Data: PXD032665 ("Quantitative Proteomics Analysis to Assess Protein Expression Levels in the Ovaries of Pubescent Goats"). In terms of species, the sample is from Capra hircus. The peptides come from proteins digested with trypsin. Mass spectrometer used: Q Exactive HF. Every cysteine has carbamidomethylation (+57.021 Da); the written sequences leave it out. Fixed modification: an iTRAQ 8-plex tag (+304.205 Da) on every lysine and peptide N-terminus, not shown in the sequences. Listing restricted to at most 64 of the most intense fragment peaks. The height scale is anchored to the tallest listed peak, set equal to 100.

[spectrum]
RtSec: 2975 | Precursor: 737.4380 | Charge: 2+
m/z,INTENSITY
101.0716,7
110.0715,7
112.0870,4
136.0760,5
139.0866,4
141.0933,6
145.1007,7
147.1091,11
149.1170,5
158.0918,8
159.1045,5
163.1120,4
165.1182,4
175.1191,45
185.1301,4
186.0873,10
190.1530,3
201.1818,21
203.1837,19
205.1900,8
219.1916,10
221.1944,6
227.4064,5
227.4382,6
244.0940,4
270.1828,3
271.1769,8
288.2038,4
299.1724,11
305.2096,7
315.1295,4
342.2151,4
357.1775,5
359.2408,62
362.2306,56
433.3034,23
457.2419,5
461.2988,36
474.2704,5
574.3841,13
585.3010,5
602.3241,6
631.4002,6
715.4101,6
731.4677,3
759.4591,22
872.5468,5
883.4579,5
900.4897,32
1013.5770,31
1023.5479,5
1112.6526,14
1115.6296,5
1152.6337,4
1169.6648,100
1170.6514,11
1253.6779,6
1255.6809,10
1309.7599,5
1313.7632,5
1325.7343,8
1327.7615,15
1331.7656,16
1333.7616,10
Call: GVIGQIQDALR
Certainty: high
Theoretical neutral mass: 1472.8618 Da
Precursor mass error: -0.2 ppm
Intensity explained: 71%
Backbone bonds with an ion: 10 of 10
Observed mass: 1472.861 Da
Stretches of unproven order: none
Identified fragments: 175.1191 -> y_1; 288.2038 -> y_2; 359.2408 -> y_3; 474.2704 -> y_4; 602.3241 -> y_5; 715.4101 -> y_6; 900.4897 -> y_8; 1013.5770 -> y_9; 1112.6526 -> y_10; 362.2306 -> b_1; 461.2988 -> b_2; 574.3841 -> b_3; 631.4002 -> b_4; 759.4591 -> b_5; 872.5468 -> b_6; 1115.6296 -> b_8; 158.0918 -> y_1-NH3; 271.1769 -> y_2-NH3; 342.2151 -> y_3-NH3; 457.2419 -> y_4-NH3; 585.3010 -> y_5-NH3; 883.4579 -> y_8-NH3; 1169.6648 -> b_9-NH3; 433.3034 -> a_2; 731.4677 -> a_5; 185.1301 -> int. AL; 186.0873 -> int. GQ; 244.0940 -> int. QD; 270.1828 -> int. VIG; 299.1724 -> int. IGQ; 315.1295 -> int. QDA; 357.1775 -> int. IQD; 101.0716 -> immonium Q; 112.0870 -> immonium R-NH3; 305.2096 -> intact tag